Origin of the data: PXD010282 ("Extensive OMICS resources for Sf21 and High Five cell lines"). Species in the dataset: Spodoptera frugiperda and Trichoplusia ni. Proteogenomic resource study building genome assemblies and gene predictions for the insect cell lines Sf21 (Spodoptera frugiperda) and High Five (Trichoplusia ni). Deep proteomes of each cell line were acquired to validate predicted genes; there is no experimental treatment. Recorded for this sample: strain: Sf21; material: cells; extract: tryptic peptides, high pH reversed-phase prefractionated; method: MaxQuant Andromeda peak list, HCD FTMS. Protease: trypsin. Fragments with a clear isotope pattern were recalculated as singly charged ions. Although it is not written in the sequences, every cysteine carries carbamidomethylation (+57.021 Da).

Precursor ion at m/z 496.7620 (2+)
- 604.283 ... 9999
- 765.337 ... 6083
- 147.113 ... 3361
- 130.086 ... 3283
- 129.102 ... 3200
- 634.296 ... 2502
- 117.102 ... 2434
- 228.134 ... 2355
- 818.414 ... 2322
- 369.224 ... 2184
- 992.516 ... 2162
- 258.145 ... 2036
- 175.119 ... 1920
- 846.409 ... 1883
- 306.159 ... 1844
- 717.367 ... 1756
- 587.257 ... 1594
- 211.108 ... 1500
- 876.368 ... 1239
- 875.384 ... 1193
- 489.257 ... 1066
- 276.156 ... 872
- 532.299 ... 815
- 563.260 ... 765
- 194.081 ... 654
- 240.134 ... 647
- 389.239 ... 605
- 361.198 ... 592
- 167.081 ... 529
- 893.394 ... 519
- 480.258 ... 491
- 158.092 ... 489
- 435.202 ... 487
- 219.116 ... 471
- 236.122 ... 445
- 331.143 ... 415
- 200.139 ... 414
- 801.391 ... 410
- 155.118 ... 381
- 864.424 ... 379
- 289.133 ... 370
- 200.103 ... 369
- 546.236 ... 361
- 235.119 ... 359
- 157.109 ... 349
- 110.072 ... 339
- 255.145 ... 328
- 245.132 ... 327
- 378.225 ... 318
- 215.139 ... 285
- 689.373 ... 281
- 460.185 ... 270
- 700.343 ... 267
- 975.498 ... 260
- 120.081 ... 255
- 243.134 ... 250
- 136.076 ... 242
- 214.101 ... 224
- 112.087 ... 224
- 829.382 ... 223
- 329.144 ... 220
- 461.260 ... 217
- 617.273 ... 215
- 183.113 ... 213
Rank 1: RGFQDLEK
Conf.: near certain, 99%
Theoretical neutral mass: 991.5087 Da
Precursor mass error: +0.8 ppm
Explained intensity: 51%
Bonds covered: 5 of 7
Taxon: Spodoptera frugiperda
Order taken from the database: R1-F3
Fragment assignments: y1 (147.113), y2 (276.156), y3 (389.239), b3 (361.198), b4 (489.257), b4(2+) (245.132), b5 (604.283), b6 (717.367), b7 (846.409), y1-H2O (129.102), y1-NH3 (130.086), y2-H2O (258.145), b5-NH3 (587.257), b6-NH3 (700.343), b7-NH3 (829.382), a4 (461.260), a6 (689.373), a7 (818.414), precursor (992.516), internal LE-CO (215.139), internal LE (243.134), immonium R-NH3 (112.087), immonium F (120.081)